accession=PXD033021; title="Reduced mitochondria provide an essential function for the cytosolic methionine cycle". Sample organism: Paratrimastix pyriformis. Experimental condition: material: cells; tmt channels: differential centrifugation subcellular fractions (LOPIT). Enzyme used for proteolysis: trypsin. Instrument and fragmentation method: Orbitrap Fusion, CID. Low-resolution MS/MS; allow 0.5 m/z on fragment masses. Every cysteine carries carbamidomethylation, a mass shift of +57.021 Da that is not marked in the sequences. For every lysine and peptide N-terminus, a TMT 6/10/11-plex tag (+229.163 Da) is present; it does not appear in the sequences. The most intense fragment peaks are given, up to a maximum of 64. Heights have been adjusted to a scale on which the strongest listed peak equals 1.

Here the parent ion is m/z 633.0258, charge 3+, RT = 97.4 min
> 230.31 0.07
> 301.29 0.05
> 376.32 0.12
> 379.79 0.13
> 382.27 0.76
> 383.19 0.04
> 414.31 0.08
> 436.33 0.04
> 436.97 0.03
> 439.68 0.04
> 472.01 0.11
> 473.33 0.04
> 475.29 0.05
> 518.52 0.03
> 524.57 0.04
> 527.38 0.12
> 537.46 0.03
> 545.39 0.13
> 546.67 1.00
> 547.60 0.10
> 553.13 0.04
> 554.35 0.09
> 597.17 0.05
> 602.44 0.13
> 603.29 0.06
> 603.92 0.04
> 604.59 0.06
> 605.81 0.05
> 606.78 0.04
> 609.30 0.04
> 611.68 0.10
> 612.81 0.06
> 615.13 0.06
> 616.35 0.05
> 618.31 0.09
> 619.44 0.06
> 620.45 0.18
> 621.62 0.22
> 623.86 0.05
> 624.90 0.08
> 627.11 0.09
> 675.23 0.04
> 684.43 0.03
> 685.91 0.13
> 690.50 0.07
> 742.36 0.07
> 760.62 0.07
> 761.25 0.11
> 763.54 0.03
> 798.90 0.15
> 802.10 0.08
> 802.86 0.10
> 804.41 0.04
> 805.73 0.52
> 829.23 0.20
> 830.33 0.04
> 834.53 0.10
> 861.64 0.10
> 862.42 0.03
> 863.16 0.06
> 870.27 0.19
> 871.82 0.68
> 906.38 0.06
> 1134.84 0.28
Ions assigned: 301.29 [b1]; 382.27 [y4++]; 414.31 [b2]; 527.38 [b3 or y11-H2O+++]; 546.67 [y7++]; 604.59 [y8++]; 685.91 [y9++]; 690.50 [b4]; 763.54 [y4]; 798.90 [y11++]; 805.73 [b5]; 861.64 [y5-NH3]; 1134.84 [b8]
Call: ALIYDTLDACKR
Est. probability: 99%
Other candidates: nothing close
PTMs: only the fixed ones
Calculated mass: 1896.0545 Da
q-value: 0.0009
Observed mass: 1896.056 Da